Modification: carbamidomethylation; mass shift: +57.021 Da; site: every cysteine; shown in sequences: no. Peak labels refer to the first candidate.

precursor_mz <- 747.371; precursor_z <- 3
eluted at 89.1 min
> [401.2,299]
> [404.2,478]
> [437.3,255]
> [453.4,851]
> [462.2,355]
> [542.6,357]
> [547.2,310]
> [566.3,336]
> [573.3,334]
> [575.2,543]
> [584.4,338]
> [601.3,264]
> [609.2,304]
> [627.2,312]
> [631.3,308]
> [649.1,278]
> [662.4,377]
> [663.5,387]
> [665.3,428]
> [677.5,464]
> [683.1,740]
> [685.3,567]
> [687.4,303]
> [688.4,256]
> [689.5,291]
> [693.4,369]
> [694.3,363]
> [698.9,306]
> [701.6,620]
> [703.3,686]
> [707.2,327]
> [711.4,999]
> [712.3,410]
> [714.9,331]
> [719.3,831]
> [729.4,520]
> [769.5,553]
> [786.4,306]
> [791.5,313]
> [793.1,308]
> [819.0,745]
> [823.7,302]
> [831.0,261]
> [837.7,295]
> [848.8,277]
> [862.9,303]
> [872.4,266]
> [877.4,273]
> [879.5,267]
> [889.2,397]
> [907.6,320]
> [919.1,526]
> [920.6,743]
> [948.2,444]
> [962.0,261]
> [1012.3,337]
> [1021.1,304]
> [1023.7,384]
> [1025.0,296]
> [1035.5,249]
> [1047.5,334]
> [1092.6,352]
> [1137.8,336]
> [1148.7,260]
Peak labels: 547.2 y10^2 | 575.2 y11^2 or b11^2 | 663.5 y5 | 877.4 y7 | 1025.0 b20-H2O^2 or b20-NH3^2 | 1035.5 y9 | 1092.6 y10 | 1148.7 b11
Match: QDGMFDLVANGGASLTLVFER, 70%
Precursor neutral mass: 2239.091 Da

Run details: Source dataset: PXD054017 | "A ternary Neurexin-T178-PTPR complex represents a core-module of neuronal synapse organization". The study's record names Mus musculus and Rattus norvegicus. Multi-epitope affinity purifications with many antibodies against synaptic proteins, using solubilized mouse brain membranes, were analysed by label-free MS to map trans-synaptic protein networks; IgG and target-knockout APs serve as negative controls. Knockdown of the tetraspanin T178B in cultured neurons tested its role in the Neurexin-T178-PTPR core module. The sample: material: brain membrane fraction; treatment: affinity purification with anti-GBRA1; method: Orbitrap Elite, CID top10. The digesting enzyme was trypsin. Fragmentation = CID. Fragments were measured at unit resolution, so match them within 0.5 m/z.